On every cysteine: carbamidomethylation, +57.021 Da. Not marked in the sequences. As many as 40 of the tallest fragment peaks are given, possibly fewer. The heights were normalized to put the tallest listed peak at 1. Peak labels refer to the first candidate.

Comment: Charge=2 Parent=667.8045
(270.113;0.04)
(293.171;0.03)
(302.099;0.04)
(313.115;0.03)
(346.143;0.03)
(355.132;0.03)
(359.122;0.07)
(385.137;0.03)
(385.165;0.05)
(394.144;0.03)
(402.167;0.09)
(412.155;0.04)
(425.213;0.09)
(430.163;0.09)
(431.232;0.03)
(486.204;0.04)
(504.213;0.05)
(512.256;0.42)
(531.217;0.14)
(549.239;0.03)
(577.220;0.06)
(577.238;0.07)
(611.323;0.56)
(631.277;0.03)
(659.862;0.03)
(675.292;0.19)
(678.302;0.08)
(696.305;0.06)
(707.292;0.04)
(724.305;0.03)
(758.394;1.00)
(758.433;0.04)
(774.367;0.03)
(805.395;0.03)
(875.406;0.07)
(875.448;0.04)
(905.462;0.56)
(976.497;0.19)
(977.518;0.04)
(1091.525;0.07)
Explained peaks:
y3 +SYR: 425.213
y4 +S: 512.256
y5 +V: 611.323
y6 +F: 758.394
y7 +F: 905.462
y8 +A: 976.497
y9 +D: 1091.525
b4: 359.122
b5 +A: 430.163
b6 +F: 577.220
b7 +F: 724.305
b5-H2O: 412.155
a5: 402.167
a6: 549.239
a7: 696.305
Potential peptides:
1. GGEDAFFVSSYR	confident
Mods: none; Elemental formula: C60H83N15O20; Calculated monoisotopic mass: 1333.5939 Da; Intensity explained: 73%; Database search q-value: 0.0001; Measured neutral mass: 1333.594 Da

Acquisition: The sample comes from Arabidopsis thaliana. Conditions of this sample: material: seedlings; time: 10 days; extract: anti-GFP immunoprecipitation. Protease for the digest: trypsin. Fragmentation: CID; instrument: timsTOF Pro.